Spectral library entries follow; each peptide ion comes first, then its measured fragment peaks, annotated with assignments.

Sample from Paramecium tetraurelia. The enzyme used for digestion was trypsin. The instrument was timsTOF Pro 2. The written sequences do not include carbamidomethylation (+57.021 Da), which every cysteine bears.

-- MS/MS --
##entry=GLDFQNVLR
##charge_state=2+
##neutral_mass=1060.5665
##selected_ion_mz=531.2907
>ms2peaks
	mz 79.298 | abundance 5
	mz 84.044 | abundance 7 | id imm(Q-NH3)
	mz 84.081 | abundance 10
	mz 86.097 | abundance 81 | id imm(L/I)
	mz 88.076 | abundance 9
	mz 101.071 | abundance 7 | id imm(Q)
	mz 111.673 | abundance 5
	mz 116.609 | abundance 5
	mz 120.080 | abundance 48 | id imm(F)
	mz 129.102 | abundance 10
	mz 136.075 | abundance 19
	mz 143.117 | abundance 100 | id a2
	mz 147.112 | abundance 6
	mz 166.321 | abundance 5
	mz 171.112 | abundance 35 | id b2
	mz 175.118 | abundance 24 | id y1
	mz 214.503 | abundance 6
	mz 227.141 | abundance 5
	mz 235.105 | abundance 9
	mz 236.997 | abundance 36
	mz 252.918 | abundance 7
	mz 286.138 | abundance 11 | id b3
	mz 288.201 | abundance 8 | id y2
	mz 334.959 | abundance 12
	mz 370.831 | abundance 10
	mz 386.892 | abundance 8
	mz 388.840 | abundance 62
	mz 406.850 | abundance 28
	mz 472.826 | abundance 14
	mz 501.315 | abundance 31 | id y4
	mz 581.234 | abundance 7
	mz 629.367 | abundance 44 | id y5
	mz 754.732 | abundance 8
	mz 768.218 | abundance 8
	mz 776.438 | abundance 47 | id y6
	mz 891.462 | abundance 73 | id y7
	mz 953.913 | abundance 11
	mz 1005.317 | abundance 11
Estimated confidence: very high, 99%

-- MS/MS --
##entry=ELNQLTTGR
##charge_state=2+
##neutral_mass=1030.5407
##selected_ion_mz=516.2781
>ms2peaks
	mz 84.045 | abundance 6 | id imm(E-H2O)
	mz 86.097 | abundance 19 | id imm(L/I)
	mz 87.056 | abundance 15 | id imm(N)
	mz 101.158 | abundance 2
	mz 102.055 | abundance 9 | id a1
	mz 116.613 | abundance 2
	mz 120.172 | abundance 2
	mz 129.066 | abundance 3
	mz 132.077 | abundance 6
	mz 136.076 | abundance 5
	mz 143.861 | abundance 3
	mz 157.926 | abundance 3
	mz 176.360 | abundance 2
	mz 197.128 | abundance 32
	mz 202.662 | abundance 3
	mz 215.138 | abundance 60 | id a2
	mz 225.123 | abundance 12 | id b2-H2O
	mz 226.082 | abundance 5
	mz 232.140 | abundance 15 | id y2
	mz 243.108 | abundance 25 | id int(NQ)
	mz 243.133 | abundance 11 | id b2
	mz 294.146 | abundance 4
	mz 314.204 | abundance 4
	mz 333.149 | abundance 3
	mz 333.187 | abundance 28 | id y3
	mz 339.124 | abundance 3
	mz 339.163 | abundance 23 | id b3-H2O
	mz 356.192 | abundance 18 | id int(LNQ)
	mz 377.695 | abundance 17
	mz 434.235 | abundance 100 | id y4
	mz 439.229 | abundance 4
	mz 467.226 | abundance 6 | id b4-H2O
	mz 547.318 | abundance 77 | id y5
	mz 610.663 | abundance 4
	mz 658.347 | abundance 20 | id y6-NH3
	mz 675.377 | abundance 25 | id y6
	mz 789.413 | abundance 42 | id y7
Estimated confidence: very high, 99%

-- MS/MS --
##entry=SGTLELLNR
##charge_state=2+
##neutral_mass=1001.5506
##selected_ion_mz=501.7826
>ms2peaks
	mz 70.066 | abundance 27
	mz 72.081 | abundance 25
	mz 74.060 | abundance 24 | id imm(T)
	mz 83.779 | abundance 5
	mz 84.045 | abundance 26 | id imm(E-H2O)
	mz 84.081 | abundance 15
	mz 86.097 | abundance 100 | id imm(L/I)
	mz 101.071 | abundance 14
	mz 102.055 | abundance 7 | id imm(E)
	mz 120.080 | abundance 42
	mz 129.102 | abundance 25
	mz 136.075 | abundance 36
	mz 145.060 | abundance 6 | id b2
	mz 147.112 | abundance 12
	mz 153.946 | abundance 7
	mz 160.463 | abundance 7
	mz 169.133 | abundance 7
	mz 175.118 | abundance 11 | id y1
	mz 187.144 | abundance 15 | id int(TL-CO)
	mz 197.128 | abundance 9 | id int(TL-H2O)
	mz 204.131 | abundance 9
	mz 215.138 | abundance 10 | id int(TL)
	mz 246.106 | abundance 28 | id b3
	mz 265.023 | abundance 7
	mz 289.162 | abundance 8 | id y2
	mz 313.182 | abundance 9
	mz 515.327 | abundance 43 | id y4
	mz 585.665 | abundance 11
	mz 644.370 | abundance 58 | id y5
	mz 672.469 | abundance 11
	mz 757.451 | abundance 53 | id y6
	mz 871.157 | abundance 14
Estimated confidence: very high, 99%

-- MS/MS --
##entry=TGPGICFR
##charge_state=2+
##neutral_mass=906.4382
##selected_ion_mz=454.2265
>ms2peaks
	mz 67.988 | abundance 63
	mz 70.066 | abundance 96 | id imm(P)
	mz 72.081 | abundance 10
	mz 73.767 | abundance 7
	mz 84.045 | abundance 9
	mz 86.097 | abundance 47 | id imm(L/I)
	mz 118.841 | abundance 7
	mz 120.080 | abundance 29 | id imm(F)
	mz 127.086 | abundance 53 | id int(GP-CO)
	mz 129.101 | abundance 17
	mz 131.081 | abundance 15 | id a2
	mz 133.351 | abundance 8
	mz 138.392 | abundance 8
	mz 148.113 | abundance 7
	mz 152.079 | abundance 7
	mz 155.081 | abundance 32 | id int(GP)
	mz 159.075 | abundance 12 | id b2
	mz 159.112 | abundance 14
	mz 177.608 | abundance 7
	mz 240.039 | abundance 8
	mz 258.024 | abundance 10
	mz 293.216 | abundance 13
	mz 297.188 | abundance 10
	mz 459.051 | abundance 12
	mz 482.216 | abundance 42 | id y3
	mz 595.299 | abundance 15 | id y4
	mz 652.317 | abundance 61 | id y5
	mz 749.383 | abundance 100
	mz 777.388 | abundance 20
	mz 870.673 | abundance 17
Estimated confidence: very high, 98%